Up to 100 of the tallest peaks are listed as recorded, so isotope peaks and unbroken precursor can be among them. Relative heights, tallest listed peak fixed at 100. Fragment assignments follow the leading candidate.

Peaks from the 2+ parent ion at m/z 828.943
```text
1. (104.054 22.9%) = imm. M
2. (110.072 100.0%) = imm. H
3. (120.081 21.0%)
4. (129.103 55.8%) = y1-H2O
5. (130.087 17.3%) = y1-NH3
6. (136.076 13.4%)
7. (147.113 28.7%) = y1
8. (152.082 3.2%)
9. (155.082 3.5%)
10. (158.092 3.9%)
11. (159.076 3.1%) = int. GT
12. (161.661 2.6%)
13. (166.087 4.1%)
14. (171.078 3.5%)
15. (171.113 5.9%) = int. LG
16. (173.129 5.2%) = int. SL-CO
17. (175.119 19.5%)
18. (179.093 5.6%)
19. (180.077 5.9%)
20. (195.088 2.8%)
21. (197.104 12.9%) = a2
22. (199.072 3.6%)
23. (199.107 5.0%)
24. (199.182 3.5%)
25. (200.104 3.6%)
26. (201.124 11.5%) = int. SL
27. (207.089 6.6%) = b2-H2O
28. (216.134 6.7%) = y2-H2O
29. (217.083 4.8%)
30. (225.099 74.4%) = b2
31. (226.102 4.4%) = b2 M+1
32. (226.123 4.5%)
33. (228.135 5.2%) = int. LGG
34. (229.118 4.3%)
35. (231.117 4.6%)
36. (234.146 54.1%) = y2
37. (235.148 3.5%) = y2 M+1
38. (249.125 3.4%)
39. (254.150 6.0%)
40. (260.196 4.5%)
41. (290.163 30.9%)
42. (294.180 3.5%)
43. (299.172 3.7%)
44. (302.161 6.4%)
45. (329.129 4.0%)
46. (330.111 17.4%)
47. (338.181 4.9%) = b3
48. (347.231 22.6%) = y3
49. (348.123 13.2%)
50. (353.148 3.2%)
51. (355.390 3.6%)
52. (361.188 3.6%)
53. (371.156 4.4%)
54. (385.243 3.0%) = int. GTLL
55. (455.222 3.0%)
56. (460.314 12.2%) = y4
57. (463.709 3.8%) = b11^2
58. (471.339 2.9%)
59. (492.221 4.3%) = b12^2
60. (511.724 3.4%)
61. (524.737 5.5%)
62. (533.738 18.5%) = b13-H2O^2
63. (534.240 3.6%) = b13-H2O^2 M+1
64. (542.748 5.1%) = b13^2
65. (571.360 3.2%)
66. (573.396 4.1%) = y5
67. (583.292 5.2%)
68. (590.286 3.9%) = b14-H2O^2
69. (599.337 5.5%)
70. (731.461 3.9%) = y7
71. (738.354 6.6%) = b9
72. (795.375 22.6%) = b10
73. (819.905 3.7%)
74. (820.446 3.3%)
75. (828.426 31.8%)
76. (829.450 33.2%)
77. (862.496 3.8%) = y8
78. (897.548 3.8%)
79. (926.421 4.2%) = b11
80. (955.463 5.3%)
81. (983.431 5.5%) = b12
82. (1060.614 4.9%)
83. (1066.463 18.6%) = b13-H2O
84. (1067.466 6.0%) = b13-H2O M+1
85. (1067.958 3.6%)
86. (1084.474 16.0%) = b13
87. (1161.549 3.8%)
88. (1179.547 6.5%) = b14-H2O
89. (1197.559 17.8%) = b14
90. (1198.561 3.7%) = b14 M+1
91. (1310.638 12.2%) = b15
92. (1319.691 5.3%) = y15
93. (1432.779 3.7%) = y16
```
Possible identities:
1. HSLGGGTGAGMGTLLISK: confident, 99%
Modifications: none
Monoisotopic mass: 1655.8665 Da
Explained intensity: 65%
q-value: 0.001
From protein: Tubulin beta chain (tub-2, P05220)
Termini: one end was not made by the enzyme

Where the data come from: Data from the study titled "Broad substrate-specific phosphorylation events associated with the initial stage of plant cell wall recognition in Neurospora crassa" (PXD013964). This sample is of Neurospora crassa origin. The sample: strain: FGSC 2489; genotype: wild type; medium: Vogel's salts, pre-grown on 2% sucrose; treatment: D-xylose; dose: 2 mM; time: 2 minute. Digestion of the proteins employed trypsin. Acquisition was done on Q Exactive.